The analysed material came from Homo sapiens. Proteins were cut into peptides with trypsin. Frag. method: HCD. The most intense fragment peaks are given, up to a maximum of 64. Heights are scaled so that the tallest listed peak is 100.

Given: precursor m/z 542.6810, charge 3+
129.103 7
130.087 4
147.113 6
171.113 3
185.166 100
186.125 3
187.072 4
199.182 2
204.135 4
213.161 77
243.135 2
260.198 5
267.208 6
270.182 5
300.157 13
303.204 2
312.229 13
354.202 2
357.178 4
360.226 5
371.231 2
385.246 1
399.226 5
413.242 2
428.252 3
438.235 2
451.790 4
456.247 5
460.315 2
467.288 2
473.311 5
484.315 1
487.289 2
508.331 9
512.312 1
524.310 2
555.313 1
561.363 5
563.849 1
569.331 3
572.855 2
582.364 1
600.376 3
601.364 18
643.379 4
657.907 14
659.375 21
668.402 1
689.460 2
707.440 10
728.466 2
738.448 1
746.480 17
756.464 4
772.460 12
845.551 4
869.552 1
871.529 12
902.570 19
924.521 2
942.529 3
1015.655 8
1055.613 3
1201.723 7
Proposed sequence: VLVIGELGVGKTSIIK, 0.99
Formula: C75H136N18O21 | Share of listed intensity explained: 76% | Cleavages seen: 13 of 15 | Observed mass: 1625.021 Da
Fragment matches: 129.103 y1-H2O, 130.087 y1-NH3, 147.113 y1, 171.113 internal IG, 185.166 a2, 186.125 internal GK, 187.072 internal GE, 213.161 b2, 243.135 internal EL, 260.198 y2, 270.182 internal VIG, 300.157 internal IGE, 312.229 b3, 357.178 internal GELG, 399.226 internal VIGE, 413.242 internal IGEL, 451.790 y9²⁺, 460.315 y4, 508.331 y10²⁺, 561.363 y5, 563.849 y11-H2O²⁺, 572.855 y11²⁺, 601.364 y12²⁺, 657.907 y13²⁺, 689.460 y6, 707.440 y14²⁺, 728.466 y7-H2O, 746.480 y7, 845.551 y8, 902.570 y9, 1015.655 y10, 1201.723 y12